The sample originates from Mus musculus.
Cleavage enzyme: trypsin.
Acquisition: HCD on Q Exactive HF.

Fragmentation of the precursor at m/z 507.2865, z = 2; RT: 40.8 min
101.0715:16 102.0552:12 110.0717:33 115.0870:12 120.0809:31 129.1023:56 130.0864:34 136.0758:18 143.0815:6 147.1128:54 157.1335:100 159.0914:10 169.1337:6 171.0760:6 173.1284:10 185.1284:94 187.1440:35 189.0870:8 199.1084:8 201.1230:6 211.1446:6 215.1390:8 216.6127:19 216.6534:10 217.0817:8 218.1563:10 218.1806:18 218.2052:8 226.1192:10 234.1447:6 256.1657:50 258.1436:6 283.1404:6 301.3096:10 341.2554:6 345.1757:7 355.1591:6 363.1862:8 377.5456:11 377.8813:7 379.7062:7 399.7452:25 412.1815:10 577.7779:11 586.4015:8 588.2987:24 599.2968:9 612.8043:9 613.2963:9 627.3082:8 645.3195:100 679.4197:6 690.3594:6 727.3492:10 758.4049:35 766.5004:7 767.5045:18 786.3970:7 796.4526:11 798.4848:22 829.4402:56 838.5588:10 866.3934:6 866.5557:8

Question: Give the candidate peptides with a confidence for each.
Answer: ALAIGPQESK
ID confidence: 99%

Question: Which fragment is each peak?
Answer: 147.1128: y1, 234.1447: y2, 363.1862: y3, 588.2987: y5, 645.3195: y6, 758.4049: y7, 379.7062: y7^2, 829.4402: y8, 185.1284: b2, 256.1657: b3, 129.1023: y1-18, 130.0864: y1-17, 345.1757: y3-18, 627.3082: y6-18, 157.1335: a2, 189.0870: internal ES-28, 217.0817: internal ES, 226.1192: internal PQ, 283.1404: internal GPQ, 355.1591: internal PQE, 412.1815: internal GPQE, 101.0715: immonium Q, 102.0552: immonium E

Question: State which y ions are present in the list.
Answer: y1, y2, y3, y5, y6, y7 and y8.

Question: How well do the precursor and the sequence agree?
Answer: The deviation from the calculated m/z of 507.2849 is +3.1 ppm.